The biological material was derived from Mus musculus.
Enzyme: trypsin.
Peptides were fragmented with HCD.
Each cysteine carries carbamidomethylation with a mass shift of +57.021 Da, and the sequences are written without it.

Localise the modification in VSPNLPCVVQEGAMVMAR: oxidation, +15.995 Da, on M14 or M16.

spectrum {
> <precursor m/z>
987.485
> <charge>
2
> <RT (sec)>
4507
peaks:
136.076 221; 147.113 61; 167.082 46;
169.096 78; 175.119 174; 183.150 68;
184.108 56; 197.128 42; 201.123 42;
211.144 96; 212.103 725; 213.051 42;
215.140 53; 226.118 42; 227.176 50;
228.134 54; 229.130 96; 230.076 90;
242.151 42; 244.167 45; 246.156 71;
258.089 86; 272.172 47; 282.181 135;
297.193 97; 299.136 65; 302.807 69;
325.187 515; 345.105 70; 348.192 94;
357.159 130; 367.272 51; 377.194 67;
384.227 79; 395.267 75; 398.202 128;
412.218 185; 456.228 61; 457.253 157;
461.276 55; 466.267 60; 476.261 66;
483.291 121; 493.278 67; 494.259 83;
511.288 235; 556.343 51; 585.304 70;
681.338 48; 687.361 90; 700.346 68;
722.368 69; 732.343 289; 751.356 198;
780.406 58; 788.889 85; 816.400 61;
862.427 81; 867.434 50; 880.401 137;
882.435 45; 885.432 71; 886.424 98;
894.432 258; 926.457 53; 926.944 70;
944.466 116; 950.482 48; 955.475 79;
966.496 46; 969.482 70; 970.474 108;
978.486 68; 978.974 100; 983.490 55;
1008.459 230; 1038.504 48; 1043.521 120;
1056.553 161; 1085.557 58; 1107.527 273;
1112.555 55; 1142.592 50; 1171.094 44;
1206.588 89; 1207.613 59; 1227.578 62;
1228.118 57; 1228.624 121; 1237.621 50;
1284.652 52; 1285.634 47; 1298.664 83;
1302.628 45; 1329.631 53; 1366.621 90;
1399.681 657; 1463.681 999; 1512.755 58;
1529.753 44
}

It sits on M14: VSPNLPCVVQEGAM[Oxidation]VMAR. When tested against y3 at 377.194 and y4 at 476.261, the placement at M14 holds and the placement at M16 does not.

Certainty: confident, 98%
Identified fragments: {"169.096": "b2-H2O", "175.119": "y1", "229.130": "y2-NH3", "246.156": "y2", "299.136": "SPN internal", "325.187": "PNL internal", "357.159": "PCV internal", "377.194": "y3", "398.202": "b4", "412.218": "SPNL internal", "456.228": "PCVV internal", "476.261": "y4", "483.291": "a5", "493.278": "b5-H2O", "494.259": "b5-NH3", "511.288": "b5", "681.338": "PNLPCV internal", "687.361": "y7-CH4SO", "700.346": "y13-CH4SO++", "732.343": "y13++", "751.356": "y7", "788.889": "y14++", "816.400": "y8-CH4SO", "862.427": "y16-CH4SO++", "867.434": "b8", "880.401": "y8", "885.432": "y16-H2O++", "894.432": "y16++", "944.466": "y9-CH4SO", "966.496": "b9", "978.486": "precursor-H2O++", "978.974": "precursor-NH3++", "1008.459": "y9", "1107.527": "y10", "1142.592": "y11-CH4SO", "1206.588": "y11", "1302.628": "y12-CH4SO", "1366.621": "y12", "1399.681": "y13-CH4SO", "1463.681": "y13", "1512.755": "y14-CH4SO"}